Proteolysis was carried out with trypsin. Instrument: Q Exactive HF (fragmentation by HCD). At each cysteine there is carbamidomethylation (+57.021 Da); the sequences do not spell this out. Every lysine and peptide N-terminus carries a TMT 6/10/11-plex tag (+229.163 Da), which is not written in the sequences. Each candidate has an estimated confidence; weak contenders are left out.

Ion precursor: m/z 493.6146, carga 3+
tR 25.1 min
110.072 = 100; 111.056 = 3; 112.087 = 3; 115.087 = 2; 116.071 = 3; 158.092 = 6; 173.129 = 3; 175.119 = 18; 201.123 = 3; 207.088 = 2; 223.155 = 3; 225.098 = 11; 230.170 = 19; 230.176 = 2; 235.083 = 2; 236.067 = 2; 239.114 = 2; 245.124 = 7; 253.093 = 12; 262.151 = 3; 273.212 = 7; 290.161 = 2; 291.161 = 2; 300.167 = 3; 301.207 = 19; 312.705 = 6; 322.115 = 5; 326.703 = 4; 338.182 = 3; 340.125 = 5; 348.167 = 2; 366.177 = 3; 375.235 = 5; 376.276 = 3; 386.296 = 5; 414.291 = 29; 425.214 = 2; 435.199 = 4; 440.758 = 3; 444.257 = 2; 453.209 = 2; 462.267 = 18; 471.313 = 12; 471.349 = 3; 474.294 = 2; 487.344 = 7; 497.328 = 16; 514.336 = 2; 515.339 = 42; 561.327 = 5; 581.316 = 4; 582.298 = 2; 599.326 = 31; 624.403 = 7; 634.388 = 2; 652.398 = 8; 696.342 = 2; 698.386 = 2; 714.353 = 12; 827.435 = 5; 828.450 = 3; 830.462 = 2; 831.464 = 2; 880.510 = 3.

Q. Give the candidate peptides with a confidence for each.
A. ALTHIDHSLSR
Certainty: 99%

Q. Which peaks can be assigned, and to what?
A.
175.119,y1+
262.151,y2+
375.235,y3+
462.267,y4+
599.326,y5+
300.167,y5++
714.353,y6+
827.435,y7+
301.207,b1+
414.291,b2+
515.339,b3+
652.398,b4+
326.703,b4++
880.510,b6+
440.758,b6++
158.092,y1-NH3+
245.124,y2-NH3+
444.257,y4-H2O+
581.316,y5-H2O+
582.298,y5-NH3+
291.161,y5-H2O++
696.342,y6-H2O+
497.328,b3-H2O+
634.388,b4-H2O+
273.212,a1+
386.296,a2+
487.344,a3+
624.403,a4+
173.129,internal-SL-CO
201.123,internal-SL
207.088,internal-HS-H2O
225.098,internal-HS
239.114,internal-TH
253.093,internal-DH
322.115,internal-DHS-H2O
338.182,internal-HSL
340.125,internal-DHS
366.177,internal-HID
425.214,internal-HSLS
453.209,internal-IDHS
110.072,imm. H
112.087,imm. R-NH3
230.170,whole tag

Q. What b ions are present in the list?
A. b1, b2, b3, b4 and b6.

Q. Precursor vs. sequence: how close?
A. Error in ppm: +1.1 (calculated m/z 493.6141).

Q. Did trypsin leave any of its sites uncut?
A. No, none.

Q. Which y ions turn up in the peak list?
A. y1, y2, y3, y4, y5, y6 and y7.